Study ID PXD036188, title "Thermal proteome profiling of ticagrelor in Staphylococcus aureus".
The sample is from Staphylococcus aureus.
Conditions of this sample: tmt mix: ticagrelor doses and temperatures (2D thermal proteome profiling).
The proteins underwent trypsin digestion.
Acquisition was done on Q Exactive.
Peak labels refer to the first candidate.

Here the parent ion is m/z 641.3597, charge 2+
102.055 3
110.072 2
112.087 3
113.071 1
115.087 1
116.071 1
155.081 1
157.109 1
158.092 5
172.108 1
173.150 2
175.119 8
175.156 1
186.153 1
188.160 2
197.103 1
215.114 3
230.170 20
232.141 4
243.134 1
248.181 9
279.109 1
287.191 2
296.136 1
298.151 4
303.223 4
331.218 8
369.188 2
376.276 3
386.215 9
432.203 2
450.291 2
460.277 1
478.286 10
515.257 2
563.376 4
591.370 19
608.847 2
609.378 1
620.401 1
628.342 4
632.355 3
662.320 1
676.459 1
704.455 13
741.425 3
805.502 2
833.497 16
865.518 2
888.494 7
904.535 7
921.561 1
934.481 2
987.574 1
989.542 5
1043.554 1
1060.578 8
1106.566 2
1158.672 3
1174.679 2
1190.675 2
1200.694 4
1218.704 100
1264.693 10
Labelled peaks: {"y1 +K(tmt)": 376.276, "y3 +ML": 620.401, "b4": 662.320, "p-H2O++": 632.355, "imm(E)": 102.055, "tag ion": 230.170}
Potential peptides:
  (tmt)-SETDMLK(tmt) | possible, 40%
  something unlisted | possible, 60%
Neutral mass: 1280.705 Da